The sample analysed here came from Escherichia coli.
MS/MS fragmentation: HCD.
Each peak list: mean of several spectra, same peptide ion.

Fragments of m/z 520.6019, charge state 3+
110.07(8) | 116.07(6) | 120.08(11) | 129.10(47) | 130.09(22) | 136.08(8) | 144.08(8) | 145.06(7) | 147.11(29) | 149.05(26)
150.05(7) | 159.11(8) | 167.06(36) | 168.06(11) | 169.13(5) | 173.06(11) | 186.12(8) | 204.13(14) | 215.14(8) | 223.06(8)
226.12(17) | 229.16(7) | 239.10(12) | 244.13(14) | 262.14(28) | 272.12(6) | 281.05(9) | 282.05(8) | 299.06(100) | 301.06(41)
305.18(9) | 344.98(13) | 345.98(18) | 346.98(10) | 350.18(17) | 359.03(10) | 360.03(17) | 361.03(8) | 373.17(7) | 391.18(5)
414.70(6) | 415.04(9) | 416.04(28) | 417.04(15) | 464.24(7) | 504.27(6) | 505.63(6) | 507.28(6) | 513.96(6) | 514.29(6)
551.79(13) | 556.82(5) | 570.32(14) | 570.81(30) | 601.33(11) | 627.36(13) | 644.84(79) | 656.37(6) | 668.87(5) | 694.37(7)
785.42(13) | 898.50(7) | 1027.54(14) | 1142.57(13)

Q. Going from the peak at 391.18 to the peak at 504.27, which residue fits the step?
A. Gap: 113.09 | Match: leucine or isoleucine (L/I) | Residue mass: 113.08

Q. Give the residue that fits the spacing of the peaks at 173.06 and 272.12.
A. The difference is 99.06, which corresponds to valine (V), residue mass 99.07.

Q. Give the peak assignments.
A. y1 = 147.11; y2 = 262.14; y3 = 391.18; y4 = 504.27; y9++ = 551.79; y10++ = 601.33; y11++ = 644.84; y12++ = 694.37; b2 = 173.06; b3 = 272.12; y1-H2O = 129.10; y1-NH3 = 130.09; y3-H2O = 373.17; a2 = 145.06; a3 = 244.13

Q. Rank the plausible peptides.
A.
* DGVSVAREIELEDK (99%)

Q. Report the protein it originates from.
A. Chaperonin GroEL (groEL, P0A6F5), residues 52 to 65.

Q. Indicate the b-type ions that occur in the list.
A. b2 and b3.